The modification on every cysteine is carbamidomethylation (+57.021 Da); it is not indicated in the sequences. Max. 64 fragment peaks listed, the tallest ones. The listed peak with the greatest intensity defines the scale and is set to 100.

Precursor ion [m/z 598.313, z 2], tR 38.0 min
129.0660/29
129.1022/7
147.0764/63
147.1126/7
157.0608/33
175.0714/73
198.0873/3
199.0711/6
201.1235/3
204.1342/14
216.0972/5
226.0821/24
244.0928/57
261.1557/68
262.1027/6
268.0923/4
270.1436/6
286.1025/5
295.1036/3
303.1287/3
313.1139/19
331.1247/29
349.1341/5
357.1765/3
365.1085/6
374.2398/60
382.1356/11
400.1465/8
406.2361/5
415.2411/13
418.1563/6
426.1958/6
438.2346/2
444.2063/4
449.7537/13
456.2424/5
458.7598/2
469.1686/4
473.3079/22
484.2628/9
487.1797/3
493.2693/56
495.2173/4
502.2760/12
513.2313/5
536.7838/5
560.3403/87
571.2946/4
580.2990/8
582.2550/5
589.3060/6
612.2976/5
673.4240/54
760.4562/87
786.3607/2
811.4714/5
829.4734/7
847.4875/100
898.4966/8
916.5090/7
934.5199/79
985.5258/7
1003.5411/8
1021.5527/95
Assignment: SSSSSSLSVLGGK - confident
Elemental formula: C48H86N14O21
Theoretical neutral mass: 1194.6092 Da
Share of listed intensity explained: 77%
Bonds covered: 11 of 12
Source protein: GAS2-like protein 1 (GAS2L1, Q99501)
Residues: 564-576
Measured neutral mass: 1194.611 Da
Order not shown by the fragments: none
What each peak is: 129.1022 (y1-H2O), 147.0764 (a2), 147.1126 (y1), 157.0608 (b2-H2O), 175.0714 (b2), 201.1235 (int(SL)), 204.1342 (y2), 244.0928 (b3-H2O), 261.1557 (y3), 262.1027 (b3), 331.1247 (b4-H2O), 349.1341 (b4), 374.2398 (y4), 415.2411 (y9-H2O++), 418.1563 (b5-H2O), 458.7598 (y10-H2O++), 473.3079 (y5), 502.2760 (y11-H2O++), 560.3403 (y6), 589.3060 (parent-H2O++), 673.4240 (y7), 760.4562 (y8), 829.4734 (y9-H2O), 847.4875 (y9), 916.5090 (y10-H2O), 934.5199 (y10), 1003.5411 (y11-H2O), 1021.5527 (y11)

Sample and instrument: Sample: Homo sapiens. MS2 fragmentation method: HCD.